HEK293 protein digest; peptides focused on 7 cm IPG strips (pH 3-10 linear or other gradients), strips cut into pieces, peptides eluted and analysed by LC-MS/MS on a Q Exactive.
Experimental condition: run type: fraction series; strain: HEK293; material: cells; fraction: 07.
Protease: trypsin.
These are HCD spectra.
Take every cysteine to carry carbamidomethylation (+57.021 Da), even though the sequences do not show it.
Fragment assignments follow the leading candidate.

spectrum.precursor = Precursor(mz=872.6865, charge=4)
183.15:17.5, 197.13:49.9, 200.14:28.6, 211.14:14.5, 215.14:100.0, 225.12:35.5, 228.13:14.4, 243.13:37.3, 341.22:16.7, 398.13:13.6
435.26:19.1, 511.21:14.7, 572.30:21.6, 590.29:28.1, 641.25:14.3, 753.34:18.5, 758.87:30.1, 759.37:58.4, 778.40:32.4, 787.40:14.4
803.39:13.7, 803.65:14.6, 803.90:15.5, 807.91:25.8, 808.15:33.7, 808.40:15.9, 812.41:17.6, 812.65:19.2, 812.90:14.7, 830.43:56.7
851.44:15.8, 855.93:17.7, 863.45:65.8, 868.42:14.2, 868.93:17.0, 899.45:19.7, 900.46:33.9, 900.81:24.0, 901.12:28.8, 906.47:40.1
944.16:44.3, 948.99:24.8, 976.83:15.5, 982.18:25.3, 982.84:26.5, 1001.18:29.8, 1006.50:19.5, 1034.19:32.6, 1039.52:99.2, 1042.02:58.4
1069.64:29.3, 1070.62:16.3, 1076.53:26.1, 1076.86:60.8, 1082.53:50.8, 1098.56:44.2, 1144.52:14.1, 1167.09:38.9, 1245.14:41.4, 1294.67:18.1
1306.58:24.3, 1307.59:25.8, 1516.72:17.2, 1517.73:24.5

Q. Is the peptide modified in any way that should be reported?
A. Yes, namely deamidation on N4.

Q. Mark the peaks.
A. 590.29 (y5); 787.40 (y14^2+); 855.93 (y15^2+ +H); 899.45 (y16^2+ +S); 948.99 (y17^2+ +V); 1006.50 (y18^2+ +D); 1042.02 (y19^2+ +A); 1098.56 (y20^2+ +I); 1167.09 (y21^2+ +H); 778.40 (y21^3+); 1245.14 (y23^2+ +GV); 830.43 (y23^3+); 1294.67 (y24^2+ +V); 863.45 (y24^3+); 906.47 (y25^3+ +E); 944.16 (y26^3+ +L); 982.18 (y27^3+ +N); 1001.18 (y28^3+ +G); 1039.52 (y29^3+ +N[Deamidated]); 1082.53 (y30^3+ +E); 243.13 (b2 +EL); 225.12 (b2-18); 641.25 (b6-17); 753.34 (b7-18); 215.14 (a2); 868.42 (precursor-17^4+); 200.14 (int(NL-28)); 228.13 (int(NL))

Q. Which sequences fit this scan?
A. ELEN[Deamidated]GNLEVGVHIADVSHFIRPGNALDQESAR (prob. 0.85); ELENGN[Deamidated]LEVGVHIADVSHFIRPGNALDQESAR (prob. 0.10)

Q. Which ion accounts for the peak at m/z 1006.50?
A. The ion y18^2+ gives the peak at m/z 1006.50; it corresponds to the last 18 residues (DVSHFIRPGNALDQESAR), charge 2+.

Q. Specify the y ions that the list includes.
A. y5, y14, y15, y16, y17, y18, y19, y20, y21, y23, y24, y25, y26, y27, y28, y29 and y30.